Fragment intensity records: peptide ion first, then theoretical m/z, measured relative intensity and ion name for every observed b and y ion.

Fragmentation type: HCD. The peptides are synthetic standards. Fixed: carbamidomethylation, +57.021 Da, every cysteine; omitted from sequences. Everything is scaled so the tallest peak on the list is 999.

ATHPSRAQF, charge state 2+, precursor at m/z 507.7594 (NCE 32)
173.092	14	b2
310.151	123	b3
353.188	48	y6^2
421.717	220	y7^2
608.315	39	y5
705.368	999	y6
842.427	62	y7

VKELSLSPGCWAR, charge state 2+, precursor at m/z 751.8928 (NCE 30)
175.119	232	y1
228.171	300	b2
357.213	379	b3
470.297	49	b4
557.329	59	b5
702.359	460	y12^2
746.340	995	y6
757.445	146	b7
833.372	786	y7
946.456	459	y8
1033.488	999	y9
1146.572	421	y10
1275.615	721	y11

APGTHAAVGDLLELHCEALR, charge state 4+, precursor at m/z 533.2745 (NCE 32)
169.097	90	b2
175.119	112	y1
232.616	383	b5^2
268.135	640	b6^2
288.203	34	y2
300.157	12	y7^3
353.188	14	b8^2
359.240	97	y3
380.866	9	y9^3
393.190	554	y6^2
418.561	28	y10^3
439.212	56	b10^2
449.732	306	y7^2
464.225	186	b5
488.283	115	y4
495.754	25	b11^2
514.253	237	y8^2
535.262	329	b6
570.795	572	y9^2
601.977	182	y16^3
606.299	160	b7
627.337	339	y10^2
635.660	31	y17^3
648.313	593	y5
654.667	312	y18^3
673.359	11	b14^2
684.851	209	y11^2
687.018	421	y19^3
705.368	64	b8
713.361	999	y12^2
762.389	14	b9
762.896	379	y13^2
785.372	566	y6
798.414	259	y14^2
833.933	159	y15^2
877.416	127	b10
898.456	294	y7
902.462	11	y16^2
990.500	42	b11
1027.499	279	y8
1140.583	76	y9
1253.667	11	y10
1425.715	9	y12

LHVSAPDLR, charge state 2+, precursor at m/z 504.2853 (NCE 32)
175.119	69	y1
251.150	999	b2
288.203	817	y2
350.219	309	b3
437.251	31	b4
447.743	329	y8^2
500.283	79	y4
508.288	45	b5
571.320	70	y5
658.352	669	y6
720.367	45	b7
757.420	939	y7

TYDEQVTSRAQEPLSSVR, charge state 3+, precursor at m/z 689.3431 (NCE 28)
175.119	23	y1
265.118	116	b2
329.698	46	y6^2
380.145	80	b3
448.251	28	y4
509.188	36	b4
540.751	17	b9^2
561.336	9	y5
571.817	27	y10^2
615.333	62	y11^2
637.246	25	b5
640.299	14	b11^2
658.388	177	y6
665.857	354	y12^2
704.821	15	b12^2
715.392	295	y13^2
779.421	267	y14^2
787.431	48	y7
843.942	224	y15^2
901.456	999	y16^2
915.489	20	y8
982.987	42	y17^2
986.527	16	y9
1151.533	9	b10
1408.634	6	b12

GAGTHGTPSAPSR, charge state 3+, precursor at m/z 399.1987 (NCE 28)
129.066	115	b2
175.119	82	y1
180.106	339	y3^2
215.624	30	y4^2
262.151	90	y2
307.666	199	y6^2
340.162	34	b8^2
359.204	999	y3
430.241	238	y4
455.230	59	y9^2
481.215	56	b6
517.273	311	y5
534.265	271	y11^2
582.263	217	b7
614.326	206	y6
766.348	127	b9
772.395	74	y8
837.385	43	b10